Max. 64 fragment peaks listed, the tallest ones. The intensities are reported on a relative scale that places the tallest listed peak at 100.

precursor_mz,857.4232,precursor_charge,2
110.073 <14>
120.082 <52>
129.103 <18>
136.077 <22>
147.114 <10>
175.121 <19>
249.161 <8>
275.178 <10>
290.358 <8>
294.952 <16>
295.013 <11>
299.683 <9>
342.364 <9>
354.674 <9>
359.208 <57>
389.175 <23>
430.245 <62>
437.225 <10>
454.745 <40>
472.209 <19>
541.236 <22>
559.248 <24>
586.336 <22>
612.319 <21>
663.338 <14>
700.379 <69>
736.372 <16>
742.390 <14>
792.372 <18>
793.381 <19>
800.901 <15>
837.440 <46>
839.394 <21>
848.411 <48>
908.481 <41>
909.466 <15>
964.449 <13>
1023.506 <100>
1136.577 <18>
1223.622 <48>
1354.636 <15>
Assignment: IEFTSIDAHNGVAPSR [probable]
PTMs: none
Formula: C74H116N22O25
Calculated monoisotopic mass: 1712.8482 Da
Share of listed intensity explained: 63%
Bonds covered: 12 of 15
Taxon: Homo sapiens
Neutral mass: 1712.832 Da
Interpreted peaks:
y10	1023.506
y7	700.379
y4	430.245
y3	359.208
Imm-F	120.082
y12	1223.622
y8	837.440
y9	908.481
y9 2+	454.745
y6	586.336
y12 2+	612.319
y1	175.121
y11	1136.577
y15-NH3 2+	792.372
y14 2+	736.372
y15 2+	800.901
Imm-H	110.073

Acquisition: The sample under study is from Homo sapiens. The fragmentation method was HCD.